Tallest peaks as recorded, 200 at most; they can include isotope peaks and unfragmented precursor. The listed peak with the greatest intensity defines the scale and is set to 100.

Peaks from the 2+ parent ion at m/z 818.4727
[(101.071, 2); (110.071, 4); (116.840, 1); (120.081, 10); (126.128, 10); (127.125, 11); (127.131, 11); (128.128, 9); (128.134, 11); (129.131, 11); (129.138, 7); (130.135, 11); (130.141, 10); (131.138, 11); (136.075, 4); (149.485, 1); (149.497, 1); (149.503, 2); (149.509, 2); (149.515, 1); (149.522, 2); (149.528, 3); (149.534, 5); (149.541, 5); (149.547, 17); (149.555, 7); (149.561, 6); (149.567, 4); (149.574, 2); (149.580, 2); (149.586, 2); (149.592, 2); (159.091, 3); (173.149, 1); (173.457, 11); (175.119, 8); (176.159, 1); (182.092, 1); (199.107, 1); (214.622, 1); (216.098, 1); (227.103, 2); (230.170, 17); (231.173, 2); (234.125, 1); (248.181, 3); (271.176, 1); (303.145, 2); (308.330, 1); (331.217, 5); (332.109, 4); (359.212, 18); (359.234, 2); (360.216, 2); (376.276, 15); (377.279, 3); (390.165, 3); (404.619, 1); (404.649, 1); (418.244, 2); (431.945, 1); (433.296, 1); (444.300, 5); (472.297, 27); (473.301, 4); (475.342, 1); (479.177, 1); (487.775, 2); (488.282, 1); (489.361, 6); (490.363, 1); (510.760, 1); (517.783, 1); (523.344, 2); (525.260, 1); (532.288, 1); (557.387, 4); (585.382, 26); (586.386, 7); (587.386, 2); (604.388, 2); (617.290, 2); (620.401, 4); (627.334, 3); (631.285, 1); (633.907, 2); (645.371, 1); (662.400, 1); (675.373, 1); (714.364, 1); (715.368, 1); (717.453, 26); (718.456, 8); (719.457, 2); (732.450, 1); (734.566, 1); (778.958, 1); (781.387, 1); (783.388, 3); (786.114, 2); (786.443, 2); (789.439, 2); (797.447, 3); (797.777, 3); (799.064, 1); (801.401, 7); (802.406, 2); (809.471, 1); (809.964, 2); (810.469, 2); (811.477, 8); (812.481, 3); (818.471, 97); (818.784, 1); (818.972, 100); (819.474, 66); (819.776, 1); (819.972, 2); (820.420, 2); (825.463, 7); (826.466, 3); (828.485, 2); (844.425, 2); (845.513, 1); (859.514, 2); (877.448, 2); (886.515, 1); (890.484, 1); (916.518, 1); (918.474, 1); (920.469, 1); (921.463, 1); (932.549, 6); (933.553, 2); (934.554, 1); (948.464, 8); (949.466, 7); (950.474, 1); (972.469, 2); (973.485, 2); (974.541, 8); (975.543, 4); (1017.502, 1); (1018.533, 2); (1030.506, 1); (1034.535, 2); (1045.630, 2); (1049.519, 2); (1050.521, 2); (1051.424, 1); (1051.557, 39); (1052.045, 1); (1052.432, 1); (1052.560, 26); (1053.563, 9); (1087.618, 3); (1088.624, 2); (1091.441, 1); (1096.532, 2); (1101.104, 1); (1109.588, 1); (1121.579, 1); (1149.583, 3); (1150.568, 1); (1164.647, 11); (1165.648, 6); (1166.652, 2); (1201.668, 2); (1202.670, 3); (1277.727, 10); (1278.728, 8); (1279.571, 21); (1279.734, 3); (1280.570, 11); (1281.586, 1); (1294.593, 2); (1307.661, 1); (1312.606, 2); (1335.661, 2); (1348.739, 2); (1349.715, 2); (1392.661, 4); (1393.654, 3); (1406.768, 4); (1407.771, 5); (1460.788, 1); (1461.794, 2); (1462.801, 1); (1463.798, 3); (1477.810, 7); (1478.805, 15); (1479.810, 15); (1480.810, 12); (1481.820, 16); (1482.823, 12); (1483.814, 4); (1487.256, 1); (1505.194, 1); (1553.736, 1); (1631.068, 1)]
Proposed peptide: [TMT6plex]-ELIPEYLNFIR (0.99)
Formula: C75[13C]4H123N16[15N]O20
Monoisotopic mass: 1634.9235 Da
Precursor mass error: +4.5 ppm
Cleavages seen: 9 of 10
Specificity: one end was not made by the enzyme
Order not fixed by the main ion series: P4-E5
Matched peaks:
precursor 2+ 13C: 818.972
precursor 2+: 818.471
precursor 2+ 13C2: 819.474
y8: 1051.557
b2: 472.297
y8 13C: 1052.560
b3: 585.382
b1: 359.212
whole tag: 230.170
reporter: 127.125
reporter: 131.138
reporter: 127.131
reporter: 130.135
reporter: 129.131
reporter: 128.134
y9: 1164.647
reporter: 130.141
imm(F): 120.081
y10: 1277.727
reporter: 126.128
reporter: 128.128
y8 13C2: 1053.563
b5: 811.477
y1: 175.119
y10 13C: 1278.728
b6: 974.541
y6: 825.463
reporter: 129.138
b3 13C: 586.386
y9 13C: 1165.648
a2: 444.300
a1: 331.217
a3: 557.387
imm(Y): 136.075
b6 13C: 975.543
b2 13C: 473.301
b5 13C: 812.481
b7: 1087.618
y10 13C2: 1279.734
internal PEY: 390.165
b8 13C: 1202.670
y6 13C: 826.466
y3-NH3: 418.244
precursor 2+ 13C3: 819.972
y8-NH3: 1034.535
b8: 1201.668
whole tag 13C: 231.173
y9 13C2: 1166.652
precursor-NH3 2+: 809.964
internal PEYLN: 617.290
b1 13C: 360.216
b7 13C: 1088.624
b9: 1348.739
precursor-NH3 2+ 13C: 810.469
b3 13C2: 587.386
y2-NH3: 271.176
y4-NH3: 532.288
y5: 662.400
y5-NH3: 645.371
precursor-H2O 2+: 809.471

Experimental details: Biological source: Homo sapiens. Conditions of this sample: material: sperm from semen; clinical group: normal. Digestion protease: trypsin. Run on Orbitrap Fusion, fragmented with HCD.